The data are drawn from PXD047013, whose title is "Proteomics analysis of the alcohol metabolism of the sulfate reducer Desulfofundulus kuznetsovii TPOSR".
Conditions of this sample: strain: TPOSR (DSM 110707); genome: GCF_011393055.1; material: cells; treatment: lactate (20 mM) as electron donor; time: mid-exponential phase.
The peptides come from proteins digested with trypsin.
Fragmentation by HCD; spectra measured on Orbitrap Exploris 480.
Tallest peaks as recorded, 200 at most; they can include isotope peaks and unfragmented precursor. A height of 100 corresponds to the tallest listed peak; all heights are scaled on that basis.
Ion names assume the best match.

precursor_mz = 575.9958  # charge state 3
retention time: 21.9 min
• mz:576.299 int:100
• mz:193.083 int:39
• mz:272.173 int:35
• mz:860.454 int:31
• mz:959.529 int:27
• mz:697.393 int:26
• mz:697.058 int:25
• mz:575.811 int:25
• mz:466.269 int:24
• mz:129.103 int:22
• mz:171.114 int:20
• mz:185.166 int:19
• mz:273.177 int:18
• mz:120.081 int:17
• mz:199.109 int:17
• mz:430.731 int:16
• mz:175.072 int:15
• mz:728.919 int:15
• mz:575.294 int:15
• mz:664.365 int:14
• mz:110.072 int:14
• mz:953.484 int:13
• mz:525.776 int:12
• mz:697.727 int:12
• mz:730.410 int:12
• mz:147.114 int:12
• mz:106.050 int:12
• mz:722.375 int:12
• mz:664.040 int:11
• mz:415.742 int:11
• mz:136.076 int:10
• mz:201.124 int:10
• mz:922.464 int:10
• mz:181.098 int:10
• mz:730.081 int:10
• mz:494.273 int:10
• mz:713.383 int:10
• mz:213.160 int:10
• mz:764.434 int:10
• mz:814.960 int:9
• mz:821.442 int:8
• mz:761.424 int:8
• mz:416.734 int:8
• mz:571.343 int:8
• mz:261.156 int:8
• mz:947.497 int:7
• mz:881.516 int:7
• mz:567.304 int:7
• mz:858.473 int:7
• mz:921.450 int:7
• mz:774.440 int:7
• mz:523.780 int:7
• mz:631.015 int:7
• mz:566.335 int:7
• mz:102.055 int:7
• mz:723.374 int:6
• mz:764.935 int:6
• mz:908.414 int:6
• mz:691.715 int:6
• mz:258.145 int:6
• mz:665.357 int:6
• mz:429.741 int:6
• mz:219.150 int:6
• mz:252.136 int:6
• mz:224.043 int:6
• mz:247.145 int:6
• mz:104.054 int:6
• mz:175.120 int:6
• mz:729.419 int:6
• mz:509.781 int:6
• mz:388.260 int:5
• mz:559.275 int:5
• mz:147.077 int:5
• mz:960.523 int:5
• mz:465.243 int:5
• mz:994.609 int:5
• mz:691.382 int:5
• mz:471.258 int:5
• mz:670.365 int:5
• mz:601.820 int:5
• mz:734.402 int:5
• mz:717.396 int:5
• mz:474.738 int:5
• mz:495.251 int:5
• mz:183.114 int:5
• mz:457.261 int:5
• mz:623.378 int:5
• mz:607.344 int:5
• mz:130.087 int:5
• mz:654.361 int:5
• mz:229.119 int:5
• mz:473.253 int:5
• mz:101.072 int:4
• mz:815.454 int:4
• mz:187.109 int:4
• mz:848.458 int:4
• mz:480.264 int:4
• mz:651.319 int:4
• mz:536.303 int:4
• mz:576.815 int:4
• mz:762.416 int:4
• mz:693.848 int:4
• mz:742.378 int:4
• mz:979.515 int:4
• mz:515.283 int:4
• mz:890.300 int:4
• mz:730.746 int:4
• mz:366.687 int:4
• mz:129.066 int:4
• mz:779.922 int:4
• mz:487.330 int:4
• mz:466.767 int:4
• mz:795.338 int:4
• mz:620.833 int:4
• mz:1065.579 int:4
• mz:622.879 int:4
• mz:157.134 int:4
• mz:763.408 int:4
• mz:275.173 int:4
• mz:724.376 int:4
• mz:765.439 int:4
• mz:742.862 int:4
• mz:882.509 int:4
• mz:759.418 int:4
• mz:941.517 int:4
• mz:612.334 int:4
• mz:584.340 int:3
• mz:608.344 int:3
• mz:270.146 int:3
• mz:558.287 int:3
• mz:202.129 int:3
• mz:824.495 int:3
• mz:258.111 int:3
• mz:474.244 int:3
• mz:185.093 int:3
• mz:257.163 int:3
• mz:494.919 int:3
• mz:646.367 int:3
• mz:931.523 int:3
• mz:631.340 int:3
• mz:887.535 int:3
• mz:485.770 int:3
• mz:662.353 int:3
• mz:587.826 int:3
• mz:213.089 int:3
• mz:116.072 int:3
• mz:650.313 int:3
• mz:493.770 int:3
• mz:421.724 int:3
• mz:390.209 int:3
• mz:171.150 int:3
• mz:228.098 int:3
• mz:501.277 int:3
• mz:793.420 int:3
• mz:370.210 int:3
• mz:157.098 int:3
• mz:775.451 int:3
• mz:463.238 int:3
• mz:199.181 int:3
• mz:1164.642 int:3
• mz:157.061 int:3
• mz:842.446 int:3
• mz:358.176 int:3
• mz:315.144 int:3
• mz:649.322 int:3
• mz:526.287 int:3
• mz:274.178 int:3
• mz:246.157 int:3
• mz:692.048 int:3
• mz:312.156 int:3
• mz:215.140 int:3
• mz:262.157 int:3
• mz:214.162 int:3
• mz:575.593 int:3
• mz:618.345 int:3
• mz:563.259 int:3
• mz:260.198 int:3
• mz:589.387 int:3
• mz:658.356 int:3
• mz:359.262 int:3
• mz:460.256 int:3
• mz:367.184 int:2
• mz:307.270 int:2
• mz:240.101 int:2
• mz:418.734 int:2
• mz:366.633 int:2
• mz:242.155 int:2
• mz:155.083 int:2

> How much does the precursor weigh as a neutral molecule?
Result 1724.966 Da; calc: (m/z − 1.00728) × 3.

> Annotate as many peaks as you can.
101.072 = imm Q; 110.072 = imm H; 129.103 = y1-18; 130.087 = y1-17; 147.114 = y1; 171.114 = a2; 181.098 = b2-18; 199.109 = b2; 242.155 = a3; 252.136 = b3-18; 257.163 = y2-18; 258.145 = y2-17; 270.146 = b3; 275.173 = y2; 366.687 = b7^2; 388.260 = y3; 487.330 = y4; 566.335 = y10^2; 622.879 = y11^2; 623.378 = y11^2 13C; 717.396 = b14-18^2; 728.919 = y13^2; 729.419 = y13^2 13C; 764.434 = y14^2; 764.935 = y14^2 13C; 765.439 = y14^2 13C2; 814.960 = y15^2; 824.495 = y7; 881.516 = y8; 994.609 = y9

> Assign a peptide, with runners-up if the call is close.
PTAPDIHLGHTVVLQK
Confidence in the match: 0.99
Next best: none

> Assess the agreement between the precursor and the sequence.
The expected m/z is 575.9931, making the error +4.8 ppm.